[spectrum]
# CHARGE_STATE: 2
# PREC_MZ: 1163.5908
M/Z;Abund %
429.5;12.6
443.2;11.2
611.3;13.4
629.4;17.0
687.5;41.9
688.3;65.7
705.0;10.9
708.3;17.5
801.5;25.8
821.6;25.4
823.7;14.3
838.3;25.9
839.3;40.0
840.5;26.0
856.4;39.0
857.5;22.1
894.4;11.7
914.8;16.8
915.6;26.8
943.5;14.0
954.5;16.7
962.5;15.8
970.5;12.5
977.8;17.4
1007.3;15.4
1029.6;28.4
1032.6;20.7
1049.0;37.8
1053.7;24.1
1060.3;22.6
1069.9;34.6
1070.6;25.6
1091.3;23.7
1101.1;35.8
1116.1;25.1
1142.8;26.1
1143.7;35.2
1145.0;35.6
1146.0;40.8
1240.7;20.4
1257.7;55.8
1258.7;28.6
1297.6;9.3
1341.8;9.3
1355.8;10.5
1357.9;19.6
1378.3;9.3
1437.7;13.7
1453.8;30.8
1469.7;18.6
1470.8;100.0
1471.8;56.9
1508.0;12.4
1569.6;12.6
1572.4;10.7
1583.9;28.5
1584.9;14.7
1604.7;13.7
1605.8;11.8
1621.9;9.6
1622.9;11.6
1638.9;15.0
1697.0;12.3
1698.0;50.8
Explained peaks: {"1470.8": "y13", "688.3": "y6", "1471.8": "y13 isotope", "1257.7": "y11", "1698.0": "y15", "856.4": "b8", "1143.7": "y10", "1258.7": "y11 isotope", "1583.9": "y14", "1029.6": "y9", "915.6": "y8", "801.5": "y7", "857.5": "b8 isotope", "1240.7": "y11-NH3", "629.4": "b6", "1638.9": "b15", "1584.9": "y14 isotope", "970.5": "b9", "1622.9": "b15-NH3 isotope", "1621.9": "b15-NH3", "1297.6": "b12"}
Suggested sequence: SLNSNININVNNNNIGQQ[+0.9840]QVK (0.30) / SLNSNININVNNNNIGQQQ[+0.9840]VK (0.30) / SLNSNININVNNNNIGQ[+0.9840]QQVK (0.25)
Taxon: Saccharomyces cerevisiae | Neutral mass: 2325.167 Da

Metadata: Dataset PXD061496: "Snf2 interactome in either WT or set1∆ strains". Species sampled: Saccharomyces cerevisiae. Recorded for this sample: material: Snf2-GFP affinity purification; extract: GFP nanobody pull-down, in-gel trypsin digest. The digesting enzyme was trypsin. Instrument used: Orbitrap Fusion. Low-resolution MS/MS; allow 0.5 m/z on fragment masses.